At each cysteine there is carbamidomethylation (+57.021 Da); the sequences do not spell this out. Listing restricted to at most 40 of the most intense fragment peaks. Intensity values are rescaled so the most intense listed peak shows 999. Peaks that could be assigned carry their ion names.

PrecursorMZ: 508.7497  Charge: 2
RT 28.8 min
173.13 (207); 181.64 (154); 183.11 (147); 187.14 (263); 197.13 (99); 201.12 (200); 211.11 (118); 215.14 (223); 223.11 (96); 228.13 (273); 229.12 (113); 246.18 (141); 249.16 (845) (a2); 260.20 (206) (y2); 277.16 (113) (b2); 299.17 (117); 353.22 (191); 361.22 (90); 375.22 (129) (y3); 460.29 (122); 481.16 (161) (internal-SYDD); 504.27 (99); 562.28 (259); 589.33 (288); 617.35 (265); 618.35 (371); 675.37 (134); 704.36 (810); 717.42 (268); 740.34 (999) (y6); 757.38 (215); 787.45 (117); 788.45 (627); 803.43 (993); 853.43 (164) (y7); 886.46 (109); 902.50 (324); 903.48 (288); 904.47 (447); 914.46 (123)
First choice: YISYDDLK (95%)
Modified residues: none; Monoisotopic mass: 1015.4862 Da; Precursor error: -1.4 ppm; Share of listed intensity explained: 24%; Protein: Vacuolar transporter chaperone complex subunit 4 (VTC4, P47075); Position in protein: 19-26; Observed mass: 1015.485 Da

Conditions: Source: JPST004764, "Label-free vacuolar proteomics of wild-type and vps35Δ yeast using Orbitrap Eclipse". The material is from Saccharomyces cerevisiae. Sample conditions: strain: BY4741; material: isolated vacuoles; genotype: wild type; time: stationary phase. The proteins underwent trypsin digestion. Data were collected with HCD fragmentation on Orbitrap Eclipse.